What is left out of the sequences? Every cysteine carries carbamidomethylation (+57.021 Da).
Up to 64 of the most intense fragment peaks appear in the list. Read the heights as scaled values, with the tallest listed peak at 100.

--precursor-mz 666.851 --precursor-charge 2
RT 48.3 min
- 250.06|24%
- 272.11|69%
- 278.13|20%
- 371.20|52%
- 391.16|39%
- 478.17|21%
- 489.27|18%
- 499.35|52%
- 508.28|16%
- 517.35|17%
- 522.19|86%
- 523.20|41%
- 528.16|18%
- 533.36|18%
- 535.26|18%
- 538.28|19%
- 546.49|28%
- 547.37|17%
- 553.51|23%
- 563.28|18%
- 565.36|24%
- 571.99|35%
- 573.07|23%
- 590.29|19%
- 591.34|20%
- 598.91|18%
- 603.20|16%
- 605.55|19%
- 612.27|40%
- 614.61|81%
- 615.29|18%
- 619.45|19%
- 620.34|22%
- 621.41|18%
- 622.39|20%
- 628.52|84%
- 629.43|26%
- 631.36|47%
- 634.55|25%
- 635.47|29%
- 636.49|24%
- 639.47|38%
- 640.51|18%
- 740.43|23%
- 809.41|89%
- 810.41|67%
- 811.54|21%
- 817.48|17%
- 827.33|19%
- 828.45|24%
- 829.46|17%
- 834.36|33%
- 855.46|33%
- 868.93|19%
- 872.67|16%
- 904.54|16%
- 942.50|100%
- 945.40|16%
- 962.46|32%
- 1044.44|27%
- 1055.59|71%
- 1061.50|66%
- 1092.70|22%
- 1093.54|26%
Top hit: NYLSDQIQVPR
Probability: 99%
Other contenders: none in contention
PTMs: none | Monoisotopic mass: 1331.6834 Da | Matched intensity: 35% | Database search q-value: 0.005 | Residues whose order the peaks leave open: N1-Y2, P10-R11
Peaks accounted for:
m/z 272.11: y2
m/z 371.20: y3
m/z 499.35: y4
m/z 612.27: y5
m/z 740.43: y6
m/z 855.46: y7
m/z 942.50: y8
m/z 1055.59: y9
m/z 278.13: b2
m/z 391.16: b3
m/z 478.17: b4
m/z 834.36: b7
m/z 962.46: b8
m/z 1061.50: b9
m/z 945.40: b8-NH3
m/z 1044.44: b9-NH3
m/z 250.06: a2

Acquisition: Stool protein extracted with SDS/urea buffer; day 0 light sample spiked 1:1 into each 15N-labelled sample; in-solution trypsin digestion; LC-MS/MS on LTQ Orbitrap Elite. The protein sample was treated with trypsin for digestion. The peptide ions were fragmented by CID; the mass spectrometer was LTQ Orbitrap Elite. Fragment m/z values are accurate only to about 0.5.